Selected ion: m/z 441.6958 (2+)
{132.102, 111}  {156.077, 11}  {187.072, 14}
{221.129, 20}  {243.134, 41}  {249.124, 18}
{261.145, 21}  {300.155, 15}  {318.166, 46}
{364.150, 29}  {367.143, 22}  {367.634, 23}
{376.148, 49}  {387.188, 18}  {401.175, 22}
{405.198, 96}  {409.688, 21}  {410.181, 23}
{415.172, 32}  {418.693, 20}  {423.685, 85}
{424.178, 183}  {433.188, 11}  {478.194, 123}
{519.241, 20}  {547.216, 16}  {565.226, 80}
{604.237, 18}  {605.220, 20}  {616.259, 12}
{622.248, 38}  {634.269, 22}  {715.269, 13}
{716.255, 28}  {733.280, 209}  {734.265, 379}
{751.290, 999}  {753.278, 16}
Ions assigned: 132.10 [y1+ +L]; 261.15 [y2+ +E]; 318.17 [y3+ +G]; 405.20 [y4+ +S]; 519.24 [y5+ +N]; 634.27 [y6+ +D]; 249.12 [b2+ +TF]; 364.15 [b3+ +D]; 478.19 [b4+ +N]; 565.23 [b5+ +S]; 622.25 [b6+ +G]; 751.29 [b7+ +E]; 243.13 [y2-H2O+]; 300.16 [y3-H2O+]; 387.19 [y4-H2O+]; 616.26 [y6-H2O+]; 547.22 [b5-H2O+]; 604.24 [b6-H2O+]; 605.22 [b6-NH3+]; 733.28 [b7-H2O+]; 734.27 [b7-NH3+]; 221.13 [a2+]; 187.07 [internal GE]
Best candidate: TFDNSGEL 99%
Mods: none | Error: +0.4 ppm | Explained intensity: 81% | Protein match: Endonuclease domain-containing 1 protein (ENDOD1, O94919) | Residues: 493-500 | Measured neutral mass: 881.377 Da | Order not fixed by the main ion series: T1-F2

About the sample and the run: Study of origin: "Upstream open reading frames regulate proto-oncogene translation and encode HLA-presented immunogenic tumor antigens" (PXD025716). The sample was obtained from Homo sapiens. Sample conditions: material: CD34-enriched hematopoietic progenitor cells from mobilized blood; clinical group: benign (no hematological malignancy); extract: HLA class I peptides (W6/32 immunoaffinity); method: nano-LC-MS/MS, Orbitrap Fusion Lumos, CID, positive. Measurement was carried out with no protease digestion. The fragments were produced by CID.